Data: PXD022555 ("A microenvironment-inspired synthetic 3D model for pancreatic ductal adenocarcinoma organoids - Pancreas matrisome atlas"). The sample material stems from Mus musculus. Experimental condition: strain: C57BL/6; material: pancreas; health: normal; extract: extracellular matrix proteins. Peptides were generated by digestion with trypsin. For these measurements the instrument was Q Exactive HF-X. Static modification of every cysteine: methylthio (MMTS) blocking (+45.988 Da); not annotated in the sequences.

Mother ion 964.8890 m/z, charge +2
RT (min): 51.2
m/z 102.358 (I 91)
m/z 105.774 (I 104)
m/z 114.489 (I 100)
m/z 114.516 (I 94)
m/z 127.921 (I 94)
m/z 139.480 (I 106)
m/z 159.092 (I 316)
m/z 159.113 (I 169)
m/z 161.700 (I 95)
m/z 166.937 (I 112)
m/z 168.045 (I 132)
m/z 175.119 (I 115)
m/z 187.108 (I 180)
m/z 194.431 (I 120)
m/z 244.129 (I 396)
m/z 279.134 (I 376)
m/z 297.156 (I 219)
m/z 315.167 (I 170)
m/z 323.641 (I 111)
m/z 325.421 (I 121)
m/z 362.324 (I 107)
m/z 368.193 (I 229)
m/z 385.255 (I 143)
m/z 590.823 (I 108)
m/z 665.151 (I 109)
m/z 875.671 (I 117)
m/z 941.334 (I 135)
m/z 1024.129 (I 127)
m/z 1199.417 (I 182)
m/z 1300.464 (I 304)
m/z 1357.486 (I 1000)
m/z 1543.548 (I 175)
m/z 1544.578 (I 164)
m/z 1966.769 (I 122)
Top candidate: SVGAAWGTEECEECPLR
How sure: 99%
Other possibilities: nothing close
Modifications: only the fixed ones | Molecular formula: C78H121N21O28S4 | Monoisotopic mass: 1927.7573 Da | Mass error: +3.2 ppm | Intensity explained: 57% | Bond coverage: 9 of 16 | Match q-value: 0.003 | Protein match: Fibrillin-1 (Fbn1, Q61554) | Residues: 985-1001 | Protein's organism: Mus musculus | Residues the ladder does not order: S1-V2, A5-W6, C11-C14, P15-L16
Assignments:
m/z 102.358 (I 91) <?>
m/z 105.774 (I 104) <?>
m/z 114.489 (I 100) <?>
m/z 114.516 (I 94) <?>
m/z 127.921 (I 94) <?>
m/z 139.480 (I 106) <?>
m/z 159.092 (I 316) <immonium W>
m/z 159.113 (I 169) <a2>
m/z 161.700 (I 95) <?>
m/z 166.937 (I 112) <?>
m/z 168.045 (I 132) <?>
m/z 175.119 (I 115) <y1>
m/z 187.108 (I 180) <b2>
m/z 194.431 (I 120) <?>
m/z 244.129 (I 396) <b3>
m/z 279.134 (I 376) <?>
m/z 297.156 (I 219) <b4-H2O>
m/z 315.167 (I 170) <b4>
m/z 323.641 (I 111) <?>
m/z 325.421 (I 121) <?>
m/z 362.324 (I 107) <?>
m/z 368.193 (I 229) <b5-H2O>
m/z 385.255 (I 143) <y3>
m/z 590.823 (I 108) <?>
m/z 665.151 (I 109) <?>
m/z 875.671 (I 117) <?>
m/z 941.334 (I 135) <y7>
m/z 1024.129 (I 127) <?>
m/z 1199.417 (I 182) <y9>
m/z 1300.464 (I 304) <y10>
m/z 1357.486 (I 1000) <y11>
m/z 1543.548 (I 175) <?>
m/z 1544.578 (I 164) <?>
m/z 1966.769 (I 122) <?>